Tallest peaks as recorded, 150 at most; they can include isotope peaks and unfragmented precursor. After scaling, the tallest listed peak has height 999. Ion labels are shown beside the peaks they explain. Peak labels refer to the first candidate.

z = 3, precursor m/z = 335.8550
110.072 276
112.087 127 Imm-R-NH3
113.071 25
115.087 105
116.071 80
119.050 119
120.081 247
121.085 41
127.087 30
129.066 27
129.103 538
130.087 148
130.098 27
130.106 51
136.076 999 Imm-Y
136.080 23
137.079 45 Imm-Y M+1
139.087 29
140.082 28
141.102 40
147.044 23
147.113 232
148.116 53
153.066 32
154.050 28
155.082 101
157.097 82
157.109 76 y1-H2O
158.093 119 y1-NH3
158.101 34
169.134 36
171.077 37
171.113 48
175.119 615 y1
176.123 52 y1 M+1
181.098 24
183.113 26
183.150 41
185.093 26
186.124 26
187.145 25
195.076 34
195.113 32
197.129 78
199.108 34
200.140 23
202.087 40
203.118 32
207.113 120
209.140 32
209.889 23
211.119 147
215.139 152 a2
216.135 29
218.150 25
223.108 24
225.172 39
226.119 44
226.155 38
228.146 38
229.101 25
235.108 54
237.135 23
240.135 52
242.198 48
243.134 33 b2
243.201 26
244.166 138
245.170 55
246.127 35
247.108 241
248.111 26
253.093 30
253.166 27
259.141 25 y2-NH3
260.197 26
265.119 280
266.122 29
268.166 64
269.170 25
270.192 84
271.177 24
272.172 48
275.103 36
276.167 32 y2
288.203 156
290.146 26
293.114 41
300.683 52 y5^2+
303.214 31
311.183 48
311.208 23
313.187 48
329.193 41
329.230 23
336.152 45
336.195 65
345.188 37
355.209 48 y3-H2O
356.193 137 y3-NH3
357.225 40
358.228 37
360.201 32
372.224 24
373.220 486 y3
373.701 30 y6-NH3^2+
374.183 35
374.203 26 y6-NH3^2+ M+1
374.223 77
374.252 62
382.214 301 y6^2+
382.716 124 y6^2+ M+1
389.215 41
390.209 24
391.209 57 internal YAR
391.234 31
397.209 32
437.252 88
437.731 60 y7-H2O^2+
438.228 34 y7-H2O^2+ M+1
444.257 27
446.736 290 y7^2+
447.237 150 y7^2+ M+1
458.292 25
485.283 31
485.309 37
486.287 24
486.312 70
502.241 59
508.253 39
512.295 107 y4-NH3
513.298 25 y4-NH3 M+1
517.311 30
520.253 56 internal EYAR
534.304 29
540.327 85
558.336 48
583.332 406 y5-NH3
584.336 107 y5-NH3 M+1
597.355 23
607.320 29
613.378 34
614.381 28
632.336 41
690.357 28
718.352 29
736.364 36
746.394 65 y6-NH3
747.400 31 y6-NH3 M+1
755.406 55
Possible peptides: {"IEYARPTR": "99%"}
Modifications: none
Calculated monoisotopic mass: 1004.5403 Da
Share of listed intensity explained: 42%
Bond coverage: 6 of 7
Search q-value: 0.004
Source protein: Heterogeneous nuclear ribonucleoprotein L-like (Hnrnpll, Q921F4)
Location: 288-295
Taxon: Mus musculus
Order not fixed by the main ion series: A4-R5

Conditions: The biological source of the sample is Mus musculus. AT2 cells isolated, proteins extracted by MPLEx, reduced, alkylated, trypsin digested, C18 desalted; nanoLC (70 cm C18) on Q Exactive HF-X, data-dependent HCD, label-free. Sample conditions: strain: C57BL/6J; material: isolated lung alveolar type 2 cells; genotype: wild type (WT/CreERT). Enzyme: trypsin. MS2 fragmentation method: HCD.